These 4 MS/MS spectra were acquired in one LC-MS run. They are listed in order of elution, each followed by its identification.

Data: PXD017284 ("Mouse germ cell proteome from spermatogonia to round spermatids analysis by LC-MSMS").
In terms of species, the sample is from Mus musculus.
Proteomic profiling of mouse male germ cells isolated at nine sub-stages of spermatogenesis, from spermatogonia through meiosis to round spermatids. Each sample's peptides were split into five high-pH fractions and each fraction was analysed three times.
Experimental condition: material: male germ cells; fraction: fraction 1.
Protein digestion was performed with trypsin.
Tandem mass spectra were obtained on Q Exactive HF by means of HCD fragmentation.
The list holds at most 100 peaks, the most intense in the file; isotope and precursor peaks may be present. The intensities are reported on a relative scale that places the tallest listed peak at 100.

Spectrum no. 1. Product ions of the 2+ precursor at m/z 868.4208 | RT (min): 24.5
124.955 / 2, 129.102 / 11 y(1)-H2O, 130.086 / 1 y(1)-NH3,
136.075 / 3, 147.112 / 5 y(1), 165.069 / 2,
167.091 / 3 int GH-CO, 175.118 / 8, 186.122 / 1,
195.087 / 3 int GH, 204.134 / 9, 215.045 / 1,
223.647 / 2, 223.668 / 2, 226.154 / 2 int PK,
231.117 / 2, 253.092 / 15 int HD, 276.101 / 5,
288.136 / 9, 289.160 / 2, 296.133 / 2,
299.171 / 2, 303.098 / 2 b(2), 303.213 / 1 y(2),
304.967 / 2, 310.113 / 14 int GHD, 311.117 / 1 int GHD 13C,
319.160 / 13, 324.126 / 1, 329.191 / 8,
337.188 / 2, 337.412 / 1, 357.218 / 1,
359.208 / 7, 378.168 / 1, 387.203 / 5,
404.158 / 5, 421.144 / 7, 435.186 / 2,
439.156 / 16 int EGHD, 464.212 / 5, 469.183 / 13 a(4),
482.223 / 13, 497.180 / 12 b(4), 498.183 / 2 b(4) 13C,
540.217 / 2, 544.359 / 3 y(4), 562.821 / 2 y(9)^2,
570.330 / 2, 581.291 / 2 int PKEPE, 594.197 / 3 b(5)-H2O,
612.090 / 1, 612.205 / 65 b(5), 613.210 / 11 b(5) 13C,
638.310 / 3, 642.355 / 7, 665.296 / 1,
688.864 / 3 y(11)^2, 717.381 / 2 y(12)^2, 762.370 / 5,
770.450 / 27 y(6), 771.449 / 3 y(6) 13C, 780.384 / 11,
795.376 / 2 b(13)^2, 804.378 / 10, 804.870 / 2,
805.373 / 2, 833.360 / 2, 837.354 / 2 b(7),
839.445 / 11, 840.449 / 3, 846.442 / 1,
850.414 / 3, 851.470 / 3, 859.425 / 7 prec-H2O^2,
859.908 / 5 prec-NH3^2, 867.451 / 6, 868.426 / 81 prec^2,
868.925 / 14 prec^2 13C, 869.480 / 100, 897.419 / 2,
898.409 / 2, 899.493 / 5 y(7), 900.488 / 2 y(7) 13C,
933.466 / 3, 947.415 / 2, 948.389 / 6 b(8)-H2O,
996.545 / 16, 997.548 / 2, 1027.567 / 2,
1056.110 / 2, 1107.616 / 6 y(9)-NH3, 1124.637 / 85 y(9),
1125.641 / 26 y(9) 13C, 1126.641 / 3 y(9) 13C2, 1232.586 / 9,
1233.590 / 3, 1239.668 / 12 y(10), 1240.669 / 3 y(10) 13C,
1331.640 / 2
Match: [Acetyl]-MEGHDPKEPEQLRK
How sure: very high, 99%
Modifications: acetylation on the N-terminus; Precursor mass error: -5.1 ppm

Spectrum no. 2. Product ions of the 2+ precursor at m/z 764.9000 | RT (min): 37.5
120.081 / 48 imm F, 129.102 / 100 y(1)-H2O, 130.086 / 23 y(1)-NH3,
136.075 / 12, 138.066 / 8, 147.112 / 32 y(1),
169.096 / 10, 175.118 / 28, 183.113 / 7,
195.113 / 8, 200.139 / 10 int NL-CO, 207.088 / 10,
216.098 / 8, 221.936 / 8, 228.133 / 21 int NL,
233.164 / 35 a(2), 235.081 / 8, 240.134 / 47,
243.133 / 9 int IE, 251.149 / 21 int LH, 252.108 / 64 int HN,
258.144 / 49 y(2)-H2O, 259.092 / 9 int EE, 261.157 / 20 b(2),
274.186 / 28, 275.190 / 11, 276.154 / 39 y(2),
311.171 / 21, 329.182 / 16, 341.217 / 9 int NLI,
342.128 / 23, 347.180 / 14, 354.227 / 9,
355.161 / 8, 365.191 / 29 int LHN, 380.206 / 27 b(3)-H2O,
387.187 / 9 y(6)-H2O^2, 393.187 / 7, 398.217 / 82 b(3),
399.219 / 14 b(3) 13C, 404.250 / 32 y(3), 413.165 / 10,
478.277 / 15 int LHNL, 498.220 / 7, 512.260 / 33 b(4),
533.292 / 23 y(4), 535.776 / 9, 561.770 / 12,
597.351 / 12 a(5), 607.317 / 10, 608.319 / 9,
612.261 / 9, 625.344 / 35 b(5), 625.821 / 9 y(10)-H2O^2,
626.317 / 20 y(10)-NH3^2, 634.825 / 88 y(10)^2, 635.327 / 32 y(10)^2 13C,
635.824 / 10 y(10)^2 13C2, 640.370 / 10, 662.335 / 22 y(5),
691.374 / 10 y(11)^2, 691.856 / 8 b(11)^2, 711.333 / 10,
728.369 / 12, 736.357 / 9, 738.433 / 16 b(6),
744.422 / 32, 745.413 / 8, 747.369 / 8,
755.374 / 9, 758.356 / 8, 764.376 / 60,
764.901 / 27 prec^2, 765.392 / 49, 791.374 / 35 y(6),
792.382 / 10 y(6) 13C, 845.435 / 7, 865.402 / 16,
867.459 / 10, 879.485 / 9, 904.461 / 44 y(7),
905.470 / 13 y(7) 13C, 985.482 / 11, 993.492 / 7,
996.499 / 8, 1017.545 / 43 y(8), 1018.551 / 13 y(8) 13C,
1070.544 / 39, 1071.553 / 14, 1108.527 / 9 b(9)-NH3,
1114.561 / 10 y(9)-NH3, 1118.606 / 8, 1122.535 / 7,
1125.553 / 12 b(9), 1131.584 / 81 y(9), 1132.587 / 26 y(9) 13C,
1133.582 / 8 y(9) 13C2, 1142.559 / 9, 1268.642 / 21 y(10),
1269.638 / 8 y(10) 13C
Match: FLHNLIEEEKEK
How sure: very high, 99%
Modifications: none; Precursor mass error: -5.1 ppm

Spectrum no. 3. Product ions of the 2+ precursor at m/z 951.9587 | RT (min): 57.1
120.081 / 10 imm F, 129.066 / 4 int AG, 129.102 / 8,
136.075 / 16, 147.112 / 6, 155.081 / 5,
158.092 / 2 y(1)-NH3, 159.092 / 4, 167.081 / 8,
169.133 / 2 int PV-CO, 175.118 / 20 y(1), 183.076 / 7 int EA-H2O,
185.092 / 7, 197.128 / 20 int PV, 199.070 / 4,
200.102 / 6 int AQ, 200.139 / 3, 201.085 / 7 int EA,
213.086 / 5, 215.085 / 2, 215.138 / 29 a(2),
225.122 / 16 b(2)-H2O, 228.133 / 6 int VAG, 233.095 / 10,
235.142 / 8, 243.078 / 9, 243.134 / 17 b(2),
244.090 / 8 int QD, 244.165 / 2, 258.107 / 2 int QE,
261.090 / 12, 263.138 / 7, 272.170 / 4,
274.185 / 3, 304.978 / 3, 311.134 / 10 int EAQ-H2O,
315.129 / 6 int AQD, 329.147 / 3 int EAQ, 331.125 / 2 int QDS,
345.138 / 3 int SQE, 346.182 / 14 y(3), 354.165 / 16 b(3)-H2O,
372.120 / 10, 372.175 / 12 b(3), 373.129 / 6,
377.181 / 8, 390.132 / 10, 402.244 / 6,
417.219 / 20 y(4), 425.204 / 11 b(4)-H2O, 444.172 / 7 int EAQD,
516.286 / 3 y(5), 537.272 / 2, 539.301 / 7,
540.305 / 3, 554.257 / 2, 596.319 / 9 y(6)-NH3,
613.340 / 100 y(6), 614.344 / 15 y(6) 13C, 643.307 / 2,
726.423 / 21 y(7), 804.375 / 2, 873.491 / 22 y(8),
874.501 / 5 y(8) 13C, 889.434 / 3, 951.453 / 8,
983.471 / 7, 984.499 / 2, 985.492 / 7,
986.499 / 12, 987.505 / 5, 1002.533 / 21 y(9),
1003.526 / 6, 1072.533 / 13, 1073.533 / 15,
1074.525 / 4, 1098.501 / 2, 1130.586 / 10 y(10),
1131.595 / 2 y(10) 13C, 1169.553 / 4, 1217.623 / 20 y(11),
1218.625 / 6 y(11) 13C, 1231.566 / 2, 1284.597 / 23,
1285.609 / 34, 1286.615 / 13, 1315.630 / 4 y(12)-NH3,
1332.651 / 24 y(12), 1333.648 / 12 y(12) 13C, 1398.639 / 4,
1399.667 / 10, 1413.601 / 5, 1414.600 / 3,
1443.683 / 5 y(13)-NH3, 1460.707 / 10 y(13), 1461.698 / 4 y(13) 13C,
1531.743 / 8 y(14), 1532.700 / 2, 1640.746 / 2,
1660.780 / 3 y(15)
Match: EIEAQDSQEFLPVAGNR
How sure: very high, 99%
Modifications: none; Precursor mass error: -4.8 ppm

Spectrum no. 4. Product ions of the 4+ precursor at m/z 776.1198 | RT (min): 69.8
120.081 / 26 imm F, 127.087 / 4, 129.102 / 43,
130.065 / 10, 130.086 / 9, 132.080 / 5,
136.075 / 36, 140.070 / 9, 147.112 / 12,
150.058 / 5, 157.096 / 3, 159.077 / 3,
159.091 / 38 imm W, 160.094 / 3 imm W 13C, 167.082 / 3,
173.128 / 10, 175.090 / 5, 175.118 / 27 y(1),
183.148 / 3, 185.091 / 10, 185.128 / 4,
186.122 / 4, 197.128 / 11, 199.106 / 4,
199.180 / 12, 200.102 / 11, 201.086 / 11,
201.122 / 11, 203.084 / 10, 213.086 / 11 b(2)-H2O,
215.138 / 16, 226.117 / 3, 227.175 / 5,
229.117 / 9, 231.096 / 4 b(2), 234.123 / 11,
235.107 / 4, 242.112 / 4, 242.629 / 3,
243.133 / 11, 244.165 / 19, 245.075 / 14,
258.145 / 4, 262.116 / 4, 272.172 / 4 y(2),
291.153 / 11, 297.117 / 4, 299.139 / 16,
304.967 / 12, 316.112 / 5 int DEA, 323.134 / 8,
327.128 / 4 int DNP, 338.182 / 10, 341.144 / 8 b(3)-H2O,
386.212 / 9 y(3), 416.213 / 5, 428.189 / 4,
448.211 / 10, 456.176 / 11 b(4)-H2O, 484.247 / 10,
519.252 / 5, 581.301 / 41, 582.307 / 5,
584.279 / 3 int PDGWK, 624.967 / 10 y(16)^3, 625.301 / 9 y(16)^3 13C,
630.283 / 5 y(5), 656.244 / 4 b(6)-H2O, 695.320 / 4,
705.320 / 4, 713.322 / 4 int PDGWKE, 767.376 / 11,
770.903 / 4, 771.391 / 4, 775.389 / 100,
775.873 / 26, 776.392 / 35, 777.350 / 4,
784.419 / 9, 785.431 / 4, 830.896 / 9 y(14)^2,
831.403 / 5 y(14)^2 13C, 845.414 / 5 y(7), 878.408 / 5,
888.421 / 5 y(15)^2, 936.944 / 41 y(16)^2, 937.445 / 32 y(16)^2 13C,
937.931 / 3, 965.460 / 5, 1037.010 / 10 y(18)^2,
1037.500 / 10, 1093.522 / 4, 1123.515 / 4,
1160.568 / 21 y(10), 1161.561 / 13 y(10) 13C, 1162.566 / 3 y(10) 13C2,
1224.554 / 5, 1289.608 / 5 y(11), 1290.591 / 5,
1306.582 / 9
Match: ETQDEAELLTVPDGWKEPAFSKEDNPR
How sure: high, 90%
Modifications: none; Precursor mass error: -4.0 ppm